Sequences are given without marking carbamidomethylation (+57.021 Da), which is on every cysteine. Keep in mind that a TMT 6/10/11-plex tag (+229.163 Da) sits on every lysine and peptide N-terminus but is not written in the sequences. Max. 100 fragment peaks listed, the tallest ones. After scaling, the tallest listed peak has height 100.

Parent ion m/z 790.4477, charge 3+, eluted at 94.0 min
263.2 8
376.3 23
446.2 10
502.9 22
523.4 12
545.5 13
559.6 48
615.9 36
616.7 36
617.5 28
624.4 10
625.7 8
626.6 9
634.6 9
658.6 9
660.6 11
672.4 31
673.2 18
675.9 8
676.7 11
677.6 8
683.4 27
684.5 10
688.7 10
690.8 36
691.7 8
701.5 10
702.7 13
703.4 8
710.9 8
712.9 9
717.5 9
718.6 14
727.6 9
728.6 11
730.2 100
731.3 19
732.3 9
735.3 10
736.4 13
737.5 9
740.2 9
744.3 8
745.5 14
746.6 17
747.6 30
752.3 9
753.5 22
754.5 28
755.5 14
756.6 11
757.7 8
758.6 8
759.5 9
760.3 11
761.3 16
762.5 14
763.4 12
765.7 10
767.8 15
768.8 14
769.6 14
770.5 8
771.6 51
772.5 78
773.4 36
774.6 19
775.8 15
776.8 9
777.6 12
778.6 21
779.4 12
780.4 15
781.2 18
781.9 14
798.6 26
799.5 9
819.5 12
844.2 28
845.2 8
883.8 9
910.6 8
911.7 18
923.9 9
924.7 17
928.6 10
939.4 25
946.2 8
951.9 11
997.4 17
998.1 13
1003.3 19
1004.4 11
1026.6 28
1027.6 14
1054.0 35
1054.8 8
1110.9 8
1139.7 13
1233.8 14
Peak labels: 376.3 (y1), 502.9 (b7²⁺), 523.4 (y2), 559.6 (b8²⁺), 615.9 (b9²⁺), 624.4 (b3), 672.4 (b10²⁺), 683.4 (y3 or y9²⁺), 703.4 (b4-H2O), 730.2 (b11²⁺), 740.2 (y10²⁺), 798.6 (y4), 799.5 (y4 isotope), 844.2 (b13²⁺), 911.7 (y5), 1026.6 (y6), 1027.6 (y6 isotope), 1139.7 (y7)
Sequences that fit:
* EQHPLGLILIDIDCFK, probability 99%
PTMs: only the fixed ones
Chemical formula: C103[13C]8H179N23[15N]2O29S
Calculated mass: 2368.3230 Da
Error: -0.7 ppm
Bonds covered: 11 of 15
Measured neutral mass: 2368.321 Da
Order not fixed by the main ion series: E1-H3, P4-G6

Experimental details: The sample was taken from Synechococcus elongatus PCC 7942 = FACHB-805. Enzyme: trypsin. Spectra were recorded on Orbitrap Fusion Lumos using CID fragmentation. Fragments were measured at unit resolution, so match them within 0.5 m/z.